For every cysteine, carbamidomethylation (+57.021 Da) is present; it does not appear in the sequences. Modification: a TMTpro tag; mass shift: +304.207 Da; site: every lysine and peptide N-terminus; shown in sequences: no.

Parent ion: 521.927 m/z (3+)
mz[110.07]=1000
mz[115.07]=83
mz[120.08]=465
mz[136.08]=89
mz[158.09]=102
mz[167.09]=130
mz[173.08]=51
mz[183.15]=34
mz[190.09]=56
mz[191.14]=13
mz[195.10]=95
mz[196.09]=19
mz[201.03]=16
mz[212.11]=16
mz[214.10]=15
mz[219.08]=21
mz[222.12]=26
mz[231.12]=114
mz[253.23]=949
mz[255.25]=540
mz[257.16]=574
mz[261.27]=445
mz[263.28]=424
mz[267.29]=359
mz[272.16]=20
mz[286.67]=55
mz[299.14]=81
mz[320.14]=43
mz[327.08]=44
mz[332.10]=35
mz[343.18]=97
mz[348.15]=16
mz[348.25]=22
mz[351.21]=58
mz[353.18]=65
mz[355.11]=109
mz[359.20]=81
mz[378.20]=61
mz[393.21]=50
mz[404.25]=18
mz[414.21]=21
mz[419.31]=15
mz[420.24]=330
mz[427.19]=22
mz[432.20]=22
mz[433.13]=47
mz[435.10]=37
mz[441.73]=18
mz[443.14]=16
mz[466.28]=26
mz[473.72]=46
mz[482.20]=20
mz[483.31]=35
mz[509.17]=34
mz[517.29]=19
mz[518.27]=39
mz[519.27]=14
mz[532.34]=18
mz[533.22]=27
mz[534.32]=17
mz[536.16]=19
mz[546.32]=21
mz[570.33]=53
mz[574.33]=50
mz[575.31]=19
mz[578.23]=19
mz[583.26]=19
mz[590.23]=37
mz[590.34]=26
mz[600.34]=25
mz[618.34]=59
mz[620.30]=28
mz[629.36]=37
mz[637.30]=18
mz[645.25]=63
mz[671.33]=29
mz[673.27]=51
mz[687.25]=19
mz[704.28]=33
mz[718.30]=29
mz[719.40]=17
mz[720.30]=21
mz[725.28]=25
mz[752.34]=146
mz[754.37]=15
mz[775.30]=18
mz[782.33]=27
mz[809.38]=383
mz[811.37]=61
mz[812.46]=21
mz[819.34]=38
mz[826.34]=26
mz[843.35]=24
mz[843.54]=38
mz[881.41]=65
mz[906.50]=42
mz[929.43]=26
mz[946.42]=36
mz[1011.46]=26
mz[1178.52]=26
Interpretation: DPTHGCGNFVR (confidence 95%)
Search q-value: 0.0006
Labelled peaks:
110.07 → imm H
257.16 → y2-NH3
120.08 → imm F
809.38 → y7
420.24 → b1
752.34 → y6
378.20 → b4++
618.34 → b3
473.72 → y8++
518.27 → y4-NH3
946.42 → y8
1011.46 → b7-H2O
590.34 → a3
600.34 → b3-H2O
517.29 → b2

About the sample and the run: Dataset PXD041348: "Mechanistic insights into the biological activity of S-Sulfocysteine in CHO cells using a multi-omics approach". Sample: Cricetulus griseus. The sample: run type: fraction series; strain: CHO-K1 GS; material: cells; extract: tryptic peptides, high pH reversed-phase fraction; fraction: fraction 2. Protein cleavage by trypsin. Acquired on timsTOF Pro.